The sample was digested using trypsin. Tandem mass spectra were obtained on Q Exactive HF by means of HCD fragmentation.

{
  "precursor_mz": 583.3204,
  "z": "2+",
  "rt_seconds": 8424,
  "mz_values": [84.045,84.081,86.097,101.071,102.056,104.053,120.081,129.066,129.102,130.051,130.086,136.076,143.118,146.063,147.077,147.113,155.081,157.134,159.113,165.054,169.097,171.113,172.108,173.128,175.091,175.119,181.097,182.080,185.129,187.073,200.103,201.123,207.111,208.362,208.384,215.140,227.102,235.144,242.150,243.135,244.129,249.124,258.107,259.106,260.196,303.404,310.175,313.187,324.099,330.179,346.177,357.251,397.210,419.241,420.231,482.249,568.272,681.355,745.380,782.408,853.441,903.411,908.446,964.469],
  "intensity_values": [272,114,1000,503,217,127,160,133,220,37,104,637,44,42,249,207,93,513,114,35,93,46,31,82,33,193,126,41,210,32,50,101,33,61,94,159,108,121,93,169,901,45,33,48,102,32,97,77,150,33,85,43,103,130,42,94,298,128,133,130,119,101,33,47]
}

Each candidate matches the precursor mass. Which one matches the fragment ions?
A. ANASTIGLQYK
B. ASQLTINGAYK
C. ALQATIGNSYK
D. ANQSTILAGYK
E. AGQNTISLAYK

Option C, ALQATIGNSYK. The matched b and y ions number 2 for A, 2 for B, 9 for C, 2 for D and 3 for E.

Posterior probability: 0.99
Identified fragments: 84.05 is immonium Q-NH3, 84.08 is immonium K-NH3, 86.10 is immonium L/I, 101.07 is immonium Q, 129.10 is y1-H2O, 130.09 is y1-NH3, 136.08 is immonium Y, 147.11 is y1, 157.13 is a2, 185.13 is b2, 259.11 is GNS internal, 310.18 is y2, 313.19 is b3, 397.21 is y3, 482.25 is y9-H2O^2, 568.27 is y5, 681.36 is y6, 782.41 is y7, 853.44 is y8, 964.47 is y9-NH3